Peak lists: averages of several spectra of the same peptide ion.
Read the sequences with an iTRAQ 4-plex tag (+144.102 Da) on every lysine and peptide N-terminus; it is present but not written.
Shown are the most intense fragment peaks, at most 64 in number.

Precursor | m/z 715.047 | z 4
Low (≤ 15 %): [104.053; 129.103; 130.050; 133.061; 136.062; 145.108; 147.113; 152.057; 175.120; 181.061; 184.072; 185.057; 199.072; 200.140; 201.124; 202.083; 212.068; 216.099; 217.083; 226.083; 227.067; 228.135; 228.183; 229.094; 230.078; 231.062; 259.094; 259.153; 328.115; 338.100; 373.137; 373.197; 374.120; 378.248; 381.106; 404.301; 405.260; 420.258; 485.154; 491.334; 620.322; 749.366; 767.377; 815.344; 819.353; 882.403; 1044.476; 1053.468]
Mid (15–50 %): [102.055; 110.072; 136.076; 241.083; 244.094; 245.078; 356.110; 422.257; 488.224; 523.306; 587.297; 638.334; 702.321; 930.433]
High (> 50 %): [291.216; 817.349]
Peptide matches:
#1 NNDVDDINEEEDEEGNDEDTMK: 99%
Mods: only the fixed ones
Calculated mass: 2856.1607 Da
Matched intensity: 76%
Order not fixed by the main ion series: E9-E14, G15-N16
Peak labels:
ion	m/z
imm. E	102.06
imm. M	104.05
tag ion	145.11
int. DT-H2O	199.07
int. IN-CO	200.14
int. ND-CO	202.08
int. NE-CO	216.10
int. DT	217.08
int. NE-H2O	226.08
int. ED-H2O	227.07
int. IN	228.14
int. ND	230.08
int. DD	231.06
int. EE-H2O	241.08
int. NE	244.09
int. ED	245.08
int. EE	259.09
b1	259.15
y1	291.22
int. EED-H2O	356.11
int. NEE	373.14
b2	373.20
int. EED	374.12
y2	422.26
b3	488.22
y3	523.31
b4	587.30
y4-H2O	620.32
y4	638.33
b5	702.32
y5-H2O	749.37
y5	767.38
b6	817.35
y6	882.40
b7	930.43
b8	1044.48
y8	1053.47

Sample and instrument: Organism of origin: Plasmodium falciparum. Which fragmentation method? HCD.